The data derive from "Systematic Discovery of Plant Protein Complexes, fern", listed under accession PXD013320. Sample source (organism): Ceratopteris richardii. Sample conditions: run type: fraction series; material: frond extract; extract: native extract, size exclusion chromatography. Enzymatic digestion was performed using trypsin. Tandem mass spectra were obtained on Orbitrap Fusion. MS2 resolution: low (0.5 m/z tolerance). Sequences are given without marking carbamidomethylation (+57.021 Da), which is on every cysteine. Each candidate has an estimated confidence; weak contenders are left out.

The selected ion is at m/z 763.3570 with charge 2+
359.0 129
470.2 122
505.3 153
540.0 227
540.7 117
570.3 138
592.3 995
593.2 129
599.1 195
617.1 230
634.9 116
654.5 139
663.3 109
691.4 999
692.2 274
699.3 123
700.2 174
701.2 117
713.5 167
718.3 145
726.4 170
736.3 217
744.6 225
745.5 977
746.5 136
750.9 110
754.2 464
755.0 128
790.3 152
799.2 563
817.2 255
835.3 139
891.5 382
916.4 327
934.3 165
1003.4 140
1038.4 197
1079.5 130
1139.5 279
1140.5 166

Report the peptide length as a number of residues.
The peptide has 14 residues.

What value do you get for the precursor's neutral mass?
First m/z − 1.00728, then × 2: 1524.699 Da.

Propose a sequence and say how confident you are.
1) EAGETM[Oxidation]TVVSEQTK [confident, 99%]

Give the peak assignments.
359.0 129 ?
470.2 122 b5-H2O
505.3 153 y4
540.0 227 ?
540.7 117 ?
570.3 138 y10^2
592.3 995 y5
593.2 129 y5 M+1
599.1 195 ?
617.1 230 b6-H2O
634.9 116 y11^2
654.5 139 ?
663.3 109 y12^2
691.4 999 y6
692.2 274 y6 M+1
699.3 123 ?
700.2 174 ?
701.2 117 ?
713.5 167 ?
718.3 145 b7-H2O
726.4 170 ?
736.3 217 b7
744.6 225 ?
745.5 977 ?
746.5 136 ?
750.9 110 ?
754.2 464 parent-H2O^2
755.0 128 ?
790.3 152 y7
799.2 563 ?
817.2 255 ?
835.3 139 b8
891.5 382 y8
916.4 327 b9-H2O
934.3 165 b9
1003.4 140 b10-H2O
1038.4 197 y9
1079.5 130 ?
1139.5 279 y10
1140.5 166 y10 M+1

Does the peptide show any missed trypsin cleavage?
Zero missed sites.

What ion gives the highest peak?
The signal at m/z 691.4 corresponds to y6, namely the last 6 residues (VSEQTK), charge 1+.

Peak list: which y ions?
y4, y5, y6, y7, y8, y9, y10, y11 and y12.

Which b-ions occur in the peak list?
b7, b8 and b9.